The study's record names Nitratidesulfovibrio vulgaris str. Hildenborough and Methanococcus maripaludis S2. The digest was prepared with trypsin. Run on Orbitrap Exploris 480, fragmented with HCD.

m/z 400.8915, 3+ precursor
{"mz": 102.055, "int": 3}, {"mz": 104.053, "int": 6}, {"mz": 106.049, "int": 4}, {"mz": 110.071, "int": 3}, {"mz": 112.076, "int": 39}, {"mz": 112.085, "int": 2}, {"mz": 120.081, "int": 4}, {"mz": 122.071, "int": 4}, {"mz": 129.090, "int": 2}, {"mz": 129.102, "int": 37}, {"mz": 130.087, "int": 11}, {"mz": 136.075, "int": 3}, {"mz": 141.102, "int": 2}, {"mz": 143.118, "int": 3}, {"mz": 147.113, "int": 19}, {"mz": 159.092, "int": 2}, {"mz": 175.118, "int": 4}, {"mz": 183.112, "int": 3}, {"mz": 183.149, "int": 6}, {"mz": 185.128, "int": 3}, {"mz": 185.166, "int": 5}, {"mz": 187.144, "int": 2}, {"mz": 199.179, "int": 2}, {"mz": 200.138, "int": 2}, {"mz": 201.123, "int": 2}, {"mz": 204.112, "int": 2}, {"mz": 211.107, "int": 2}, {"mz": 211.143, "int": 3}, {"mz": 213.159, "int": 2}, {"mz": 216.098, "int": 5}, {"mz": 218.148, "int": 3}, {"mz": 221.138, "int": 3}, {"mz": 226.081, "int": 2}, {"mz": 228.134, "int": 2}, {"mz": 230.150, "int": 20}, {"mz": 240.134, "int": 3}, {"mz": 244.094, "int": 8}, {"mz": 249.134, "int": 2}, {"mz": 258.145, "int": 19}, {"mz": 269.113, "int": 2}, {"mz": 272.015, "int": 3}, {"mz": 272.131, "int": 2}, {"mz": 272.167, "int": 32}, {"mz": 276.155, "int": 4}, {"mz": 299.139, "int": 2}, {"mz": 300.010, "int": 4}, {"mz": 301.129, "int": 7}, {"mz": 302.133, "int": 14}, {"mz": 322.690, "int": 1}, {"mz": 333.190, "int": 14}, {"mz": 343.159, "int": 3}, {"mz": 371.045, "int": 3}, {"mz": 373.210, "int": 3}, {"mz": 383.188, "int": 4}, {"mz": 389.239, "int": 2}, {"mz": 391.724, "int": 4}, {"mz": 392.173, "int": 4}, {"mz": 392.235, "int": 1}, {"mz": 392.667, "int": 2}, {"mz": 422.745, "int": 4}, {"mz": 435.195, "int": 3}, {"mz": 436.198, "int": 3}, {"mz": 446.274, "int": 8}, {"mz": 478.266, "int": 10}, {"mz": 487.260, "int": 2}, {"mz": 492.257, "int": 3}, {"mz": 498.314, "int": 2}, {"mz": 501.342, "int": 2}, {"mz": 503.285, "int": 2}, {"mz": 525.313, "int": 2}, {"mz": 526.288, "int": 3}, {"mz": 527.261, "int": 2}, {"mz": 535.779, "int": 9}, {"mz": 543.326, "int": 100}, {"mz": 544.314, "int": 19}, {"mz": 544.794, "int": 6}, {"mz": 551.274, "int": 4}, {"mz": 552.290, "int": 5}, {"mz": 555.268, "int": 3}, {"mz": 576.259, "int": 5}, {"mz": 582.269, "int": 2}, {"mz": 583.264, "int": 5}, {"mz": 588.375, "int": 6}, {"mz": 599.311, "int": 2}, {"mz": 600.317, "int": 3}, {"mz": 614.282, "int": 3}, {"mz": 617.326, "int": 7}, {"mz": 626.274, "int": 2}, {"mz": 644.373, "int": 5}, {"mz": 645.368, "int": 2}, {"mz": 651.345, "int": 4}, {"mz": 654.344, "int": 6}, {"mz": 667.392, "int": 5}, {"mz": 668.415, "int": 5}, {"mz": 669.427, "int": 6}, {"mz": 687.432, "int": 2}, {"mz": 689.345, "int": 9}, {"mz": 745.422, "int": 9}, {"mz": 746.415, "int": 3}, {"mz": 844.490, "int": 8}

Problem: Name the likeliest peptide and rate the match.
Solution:
1. INEVKNNLEK	0.99

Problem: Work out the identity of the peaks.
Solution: 102.06 = immonium E, 129.10 = y(1)-H2O, 130.09 = y(1)-NH3, 147.11 = y(1), 200.14 = a(2), 211.11 = b(2)-NH3, 228.13 = b(2), 258.15 = y(2)-H2O, 276.16 = y(2), 373.21 = y(6)²⁺, 389.24 = y(3), 422.75 = y(7)²⁺, 478.27 = y(8)-H2O²⁺, 487.26 = y(8)²⁺, 503.29 = y(4), 535.78 = y(9)-NH3²⁺, 599.31 = y(5)-H2O, 617.33 = y(5), 745.42 = y(6), 844.49 = y(7)

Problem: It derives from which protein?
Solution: Chromosome partition protein Smc (smc1, Q6LXF4, Methanococcus maripaludis), residues 213 to 222.